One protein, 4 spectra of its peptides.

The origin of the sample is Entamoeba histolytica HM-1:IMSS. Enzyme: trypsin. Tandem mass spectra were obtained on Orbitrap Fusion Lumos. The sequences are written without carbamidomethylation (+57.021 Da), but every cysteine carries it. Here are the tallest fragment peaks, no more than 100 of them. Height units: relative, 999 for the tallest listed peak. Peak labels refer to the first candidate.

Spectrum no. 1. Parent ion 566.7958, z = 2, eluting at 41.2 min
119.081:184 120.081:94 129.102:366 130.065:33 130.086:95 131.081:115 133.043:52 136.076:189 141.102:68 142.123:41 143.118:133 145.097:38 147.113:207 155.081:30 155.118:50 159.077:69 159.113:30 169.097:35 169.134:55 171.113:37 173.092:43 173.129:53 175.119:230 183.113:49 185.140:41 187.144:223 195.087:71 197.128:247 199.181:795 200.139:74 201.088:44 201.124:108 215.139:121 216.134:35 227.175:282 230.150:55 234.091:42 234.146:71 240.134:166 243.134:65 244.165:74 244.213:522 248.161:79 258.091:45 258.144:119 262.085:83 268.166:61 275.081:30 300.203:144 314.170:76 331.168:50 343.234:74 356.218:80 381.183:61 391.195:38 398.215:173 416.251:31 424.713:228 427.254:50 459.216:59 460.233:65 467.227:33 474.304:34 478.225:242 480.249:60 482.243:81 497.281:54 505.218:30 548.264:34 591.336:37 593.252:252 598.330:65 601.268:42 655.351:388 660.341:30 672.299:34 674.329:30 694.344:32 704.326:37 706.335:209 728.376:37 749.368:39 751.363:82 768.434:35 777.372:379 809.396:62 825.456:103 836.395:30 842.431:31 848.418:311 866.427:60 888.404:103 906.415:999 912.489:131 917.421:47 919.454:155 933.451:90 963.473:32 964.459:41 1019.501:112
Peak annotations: 175.119 = y1 +R, 391.195 = y3 +SE, 478.225 = y4 +S, 593.252 = y5 +D, 706.335 = y6 +I, 777.372 = y7 +A, 906.415 = y8 +E, 1019.501 = y9 +I, 227.175 = b2 +II, 356.218 = b3 +E, 427.254 = b4 +A, 888.404 = y8-H2O, 199.181 = a2, 314.170 = int. IEA
Top candidate: IIEAIDSSER
Confidence: confident
Probably co-isolated: LTAPCTLETK (2+, m/z 567.30): 147.113 = y1, 215.139 = b2, 248.161 = y2, 591.336 = y5, 751.363 = y6, 848.418 = y7, 919.454 = y8

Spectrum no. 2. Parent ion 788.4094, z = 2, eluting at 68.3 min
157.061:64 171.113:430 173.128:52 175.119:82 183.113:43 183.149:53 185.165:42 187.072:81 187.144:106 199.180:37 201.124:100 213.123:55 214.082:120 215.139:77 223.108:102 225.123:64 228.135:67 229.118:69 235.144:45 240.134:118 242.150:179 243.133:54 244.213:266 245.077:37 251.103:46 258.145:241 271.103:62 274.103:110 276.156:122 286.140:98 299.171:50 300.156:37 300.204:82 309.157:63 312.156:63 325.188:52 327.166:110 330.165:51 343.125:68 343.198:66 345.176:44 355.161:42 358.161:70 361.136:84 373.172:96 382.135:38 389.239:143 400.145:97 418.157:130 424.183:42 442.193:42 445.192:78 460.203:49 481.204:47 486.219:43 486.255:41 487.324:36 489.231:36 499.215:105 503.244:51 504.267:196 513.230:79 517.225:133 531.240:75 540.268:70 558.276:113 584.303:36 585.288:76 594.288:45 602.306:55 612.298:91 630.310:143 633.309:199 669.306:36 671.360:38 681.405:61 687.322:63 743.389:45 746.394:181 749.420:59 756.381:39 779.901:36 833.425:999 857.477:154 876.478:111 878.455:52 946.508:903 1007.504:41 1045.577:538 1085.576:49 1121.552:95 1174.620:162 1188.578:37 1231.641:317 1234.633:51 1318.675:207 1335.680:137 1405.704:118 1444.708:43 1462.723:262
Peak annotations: 276.156 = y2 +EK, 389.239 = y3 +L, 504.267 = y4 +D, 633.309 = y5 +E, 746.394 = y6 +L, 833.425 = y7 +S, 946.508 = y8 +I, 1045.577 = y9 +V, 1174.620 = y10 +E, 1231.641 = y11 +G, 1318.675 = y12 +S, 1405.704 = y13 +S, 1462.723 = y14 +G, 171.113 = b2 +IG, 258.145 = b3 +S, 345.176 = b4 +S, 531.240 = b6 +GE, 630.310 = b7 +V, 743.389 = b8 +I, 486.255 = y4-H2O, 1444.708 = y14-H2O, 240.134 = b3-H2O, 327.166 = b4-H2O, 513.230 = b6-H2O, 612.298 = b7-H2O, 503.244 = a6, 779.901 = parent-NH3^2+, 173.128 = int. IS-CO, 183.113 = int. IS-H2O, 187.072 = int. GE, 201.124 = int. IS, 215.139 = int. LE-CO, 225.123 = int. LE-H2O, 229.118 = int. EV, 243.133 = int. LE, 245.077 = int. ED, 274.103 = int. SGE, 286.140 = int. GEV, 312.156 = int. SLE-H2O, 330.165 = int. SLE, 358.161 = int. LED, 361.136 = int. SSGE, 373.172 = int. SGEV, 445.192 = int. SLED
Top candidate: IGSSGEVISLEDLEK
Confidence: confident

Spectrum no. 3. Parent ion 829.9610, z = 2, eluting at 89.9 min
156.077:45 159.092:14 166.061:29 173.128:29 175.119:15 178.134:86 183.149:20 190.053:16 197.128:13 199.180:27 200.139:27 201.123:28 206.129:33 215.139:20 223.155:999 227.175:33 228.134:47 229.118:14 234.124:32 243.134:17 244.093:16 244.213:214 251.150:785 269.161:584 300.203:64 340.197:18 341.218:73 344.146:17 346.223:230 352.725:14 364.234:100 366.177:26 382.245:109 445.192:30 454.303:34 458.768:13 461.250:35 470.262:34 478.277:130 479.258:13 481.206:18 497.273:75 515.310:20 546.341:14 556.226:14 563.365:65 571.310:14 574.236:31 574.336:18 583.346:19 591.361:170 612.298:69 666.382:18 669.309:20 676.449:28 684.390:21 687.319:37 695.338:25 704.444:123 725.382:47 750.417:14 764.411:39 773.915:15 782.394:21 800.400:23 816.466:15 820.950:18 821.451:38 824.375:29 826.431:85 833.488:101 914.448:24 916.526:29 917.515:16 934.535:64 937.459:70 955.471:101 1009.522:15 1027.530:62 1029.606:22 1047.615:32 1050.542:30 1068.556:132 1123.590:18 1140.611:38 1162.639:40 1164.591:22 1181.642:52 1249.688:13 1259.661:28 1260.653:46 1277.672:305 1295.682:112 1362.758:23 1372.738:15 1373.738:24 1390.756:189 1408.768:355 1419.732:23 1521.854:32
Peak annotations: 269.161 = y2 +HL, 382.245 = y3 +I, 497.273 = y4 +D, 612.298 = y5 +D, 725.382 = y6 +L, 826.431 = y7 +T, 955.471 = y8 +E, 1068.556 = y9 +L, 1181.642 = y10 +L, 1295.682 = y11 +N, 1408.768 = y12 +L, 1521.854 = y13 +I, 251.150 = b2 +HI, 364.234 = b3 +L, 478.277 = b4 +N, 591.361 = b5 +L, 704.444 = b6 +L, 833.488 = b7 +E, 934.535 = b8 +T, 1047.615 = b9 +L, 1162.639 = b10 +D, 1277.672 = b11 +D, 1390.756 = b12 +I, 764.411 = b13^2+ +H, 479.258 = y4-H2O, 937.459 = y8-H2O, 1050.542 = y9-H2O, 346.223 = b3-H2O, 461.250 = b4-NH3, 574.336 = b5-NH3, 816.466 = b7-NH3, 916.526 = b8-H2O, 917.515 = b8-NH3, 458.768 = b8-H2O^2+, 1029.606 = b9-H2O, 515.310 = b9-H2O^2+, 1259.661 = b11-H2O, 1260.653 = b11-NH3, 1372.738 = b12-H2O, 1373.738 = b12-NH3, 223.155 = a2, 563.365 = a5, 676.449 = a6, 1362.758 = a12, 820.950 = parent-H2O^2+, 821.451 = parent-NH3^2+, 197.128 = int. TL-H2O, 199.180 = int. IL-CO, 200.139 = int. LN-CO, 201.123 = int. LD-CO, 215.139 = int. TL, 227.175 = int. IL, 228.134 = int. LN, 229.118 = int. LD, 243.134 = int. LE, 341.218 = int. ILN, 344.146 = int. LDD, 366.177 = int. DIH, 445.192 = int. TLDD, 454.303 = int. ILNL, 470.262 = int. NLLE, 481.206 = int. DDIH
Top candidate: HILNLLETLDDIHL
Confidence: confident

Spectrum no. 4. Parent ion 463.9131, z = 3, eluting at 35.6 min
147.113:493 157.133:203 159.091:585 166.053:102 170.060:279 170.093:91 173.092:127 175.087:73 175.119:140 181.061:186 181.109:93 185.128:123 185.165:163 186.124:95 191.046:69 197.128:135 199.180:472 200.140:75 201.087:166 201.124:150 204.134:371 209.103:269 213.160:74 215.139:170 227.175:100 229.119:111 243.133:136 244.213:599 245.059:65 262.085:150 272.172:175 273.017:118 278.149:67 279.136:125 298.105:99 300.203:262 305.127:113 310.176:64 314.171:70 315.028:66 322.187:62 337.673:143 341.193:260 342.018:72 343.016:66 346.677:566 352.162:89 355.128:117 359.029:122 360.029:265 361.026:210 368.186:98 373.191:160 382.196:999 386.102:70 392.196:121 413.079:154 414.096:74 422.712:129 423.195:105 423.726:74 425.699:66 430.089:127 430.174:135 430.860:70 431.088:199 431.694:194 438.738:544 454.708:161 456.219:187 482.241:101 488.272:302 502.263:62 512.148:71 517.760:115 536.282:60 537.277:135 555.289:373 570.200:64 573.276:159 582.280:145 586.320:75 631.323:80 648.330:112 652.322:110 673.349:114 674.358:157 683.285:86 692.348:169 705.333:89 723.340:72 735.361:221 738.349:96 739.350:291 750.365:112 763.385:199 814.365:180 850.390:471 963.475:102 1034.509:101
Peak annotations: 147.113 = y1 +K, 648.330 = y5, 735.361 = y6 +S, 368.186 = y6^2+, 850.390 = y7 +D, 425.699 = y7^2+, 963.475 = y8 +I, 482.241 = y8^2+, 1034.509 = y9 +A, 517.760 = y9^2+, 582.280 = y10^2+ +E, 227.175 = b2 +II, 573.276 = y10-H2O^2+, 199.180 = a2
Top candidate: IIEAIDSSEREK
Confidence: confident

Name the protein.
Pumilio family RNA-binding protein (EHI_026330, C4M5U9).

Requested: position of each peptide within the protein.
IGSSGEVISLEDLEK (29-43), IIEAIDSSER (483-492), IIEAIDSSEREK (483-494), HILNLLETLDDIHL (515-528).

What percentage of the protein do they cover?
The peptides include 41 of the 528 residues of the protein (8%).